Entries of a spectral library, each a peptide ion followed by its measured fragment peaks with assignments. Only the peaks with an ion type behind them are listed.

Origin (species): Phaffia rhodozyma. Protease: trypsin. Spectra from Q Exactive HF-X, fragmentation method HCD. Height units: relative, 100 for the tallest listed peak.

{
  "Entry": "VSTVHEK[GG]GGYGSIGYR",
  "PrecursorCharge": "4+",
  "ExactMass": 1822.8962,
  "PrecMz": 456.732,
  "mzs": [110.072, 115.050, 136.076, 145.061, 158.092, 159.113, 161.092, 171.113, 173.129, 175.119, 187.108, 189.087, 193.097, 201.124, 221.092, 254.647, 270.145, 321.156, 338.182, 378.177, 395.204, 508.288, 595.320, 634.333, 652.341, 797.394, 929.444],
  "intensities": [13, 3, 25, 3, 4, 11, 3, 3, 14, 22, 7, 3, 12, 4, 7, 5, 7, 3, 13, 3, 100, 21, 10, 4, 16, 3, 3],
  "assignment": ["immonium H", "int(GG)", "immonium Y", "int(GS)", "y1-NH3", "a2", "int(ST-CO)", "int(IG)", "int(TV-CO)", "y1", "b2", "int(ST)", "int(GY-CO)", "int(TV)", "int(GY)", "y4 2+", "b3-H2O", "y2-NH3", "y2", "y3-NH3", "y3", "y4", "y5", "y6-H2O", "y6", "y7-H2O", "y9"]
}
How sure: 99%